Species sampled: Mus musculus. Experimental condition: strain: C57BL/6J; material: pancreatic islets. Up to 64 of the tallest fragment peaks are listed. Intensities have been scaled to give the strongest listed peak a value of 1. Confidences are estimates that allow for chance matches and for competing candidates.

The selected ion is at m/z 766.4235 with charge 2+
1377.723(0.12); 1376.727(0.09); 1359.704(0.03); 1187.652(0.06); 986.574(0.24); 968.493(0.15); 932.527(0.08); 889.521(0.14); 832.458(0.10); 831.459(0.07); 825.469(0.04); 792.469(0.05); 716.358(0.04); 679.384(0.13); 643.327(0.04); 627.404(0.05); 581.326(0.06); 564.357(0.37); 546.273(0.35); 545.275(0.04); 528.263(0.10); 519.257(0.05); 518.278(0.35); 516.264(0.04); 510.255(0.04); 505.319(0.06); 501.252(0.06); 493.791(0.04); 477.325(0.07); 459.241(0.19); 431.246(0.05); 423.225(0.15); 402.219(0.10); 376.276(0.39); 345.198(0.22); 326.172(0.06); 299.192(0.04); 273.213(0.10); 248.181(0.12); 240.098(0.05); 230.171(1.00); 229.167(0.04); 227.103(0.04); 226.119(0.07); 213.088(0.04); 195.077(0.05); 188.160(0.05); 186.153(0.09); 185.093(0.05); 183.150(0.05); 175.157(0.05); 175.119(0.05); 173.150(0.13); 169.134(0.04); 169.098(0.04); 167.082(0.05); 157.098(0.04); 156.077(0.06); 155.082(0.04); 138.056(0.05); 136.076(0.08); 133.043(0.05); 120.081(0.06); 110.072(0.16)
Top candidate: (tmt)-DGGSPPLN(deam)STK(tmt)
Posterior probability: 0.99
Next best: n/a
Calculated monoisotopic mass: 1530.8295 Da; Mass error: +1.9 ppm; Matched intensity: 62%; Bond coverage: 10 of 10
Marked peaks: 230.171 -> tag ion | 376.276 -> y1 | 564.357 -> y3 | 518.278 -> a4 | 546.273 -> b4 | 986.574 -> y7 | 345.198 -> b1 | 459.241 -> b3 | 968.493 -> b8 | 423.225 -> PPLN(deam) internal | 889.521 -> y6 | 679.384 -> y4 | 402.219 -> b2 | 528.263 -> b4-H2O | 477.325 -> y2 | 1187.652 -> y10 | 326.172 -> PLN(deam) internal | 431.246 -> a3 | 792.469 -> y5 | 643.327 -> b5 | 493.791 -> y7²⁺ | 510.255 -> PPLN(deam)S internal